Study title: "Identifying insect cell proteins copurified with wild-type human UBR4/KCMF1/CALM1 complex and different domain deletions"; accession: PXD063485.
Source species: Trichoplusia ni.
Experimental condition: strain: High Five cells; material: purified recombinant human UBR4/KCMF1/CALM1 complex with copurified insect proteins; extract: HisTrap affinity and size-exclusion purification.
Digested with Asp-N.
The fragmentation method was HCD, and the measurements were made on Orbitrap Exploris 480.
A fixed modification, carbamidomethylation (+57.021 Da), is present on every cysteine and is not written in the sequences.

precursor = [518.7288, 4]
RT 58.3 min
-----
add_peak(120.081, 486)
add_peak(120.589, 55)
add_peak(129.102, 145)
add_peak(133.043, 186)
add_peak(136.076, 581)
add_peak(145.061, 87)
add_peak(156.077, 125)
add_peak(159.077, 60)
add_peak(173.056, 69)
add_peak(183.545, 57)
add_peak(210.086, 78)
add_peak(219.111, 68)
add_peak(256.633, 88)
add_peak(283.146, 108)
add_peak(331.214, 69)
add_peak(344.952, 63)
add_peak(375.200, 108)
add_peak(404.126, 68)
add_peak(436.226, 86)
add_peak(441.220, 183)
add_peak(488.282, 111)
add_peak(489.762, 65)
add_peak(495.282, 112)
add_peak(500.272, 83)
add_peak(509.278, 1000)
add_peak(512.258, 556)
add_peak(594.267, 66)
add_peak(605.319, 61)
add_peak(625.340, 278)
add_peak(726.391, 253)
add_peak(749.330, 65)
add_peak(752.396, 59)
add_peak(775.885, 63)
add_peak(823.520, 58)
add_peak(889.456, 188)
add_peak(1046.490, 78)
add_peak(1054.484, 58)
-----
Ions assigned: 156.077 y1 +H; 441.220 y3 +ER; 512.258 y4 +A; 256.633 y4++; 625.340 y5 +L; 726.391 y6 +T; 889.456 y7 +Y; 173.056 b2 +DG; 436.226 y7-H2O++; 145.061 a2; 159.077 GT internal; 219.111 AF internal; 404.126 ENC internal; 120.081 Imm-F; 133.043 Imm-C(cam); 136.076 Imm-Y
Proposed peptide: DGTCKENCAFYTLAERH (fairly confident, 90%)
Modified residues: only the fixed ones | Cleavages seen: 7 of 16 | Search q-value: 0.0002 | Species: Trichoplusia ni | Precursor neutral mass: 2070.886 Da | Stretches of unproven order: D1-G2, T3-F10, E15-R16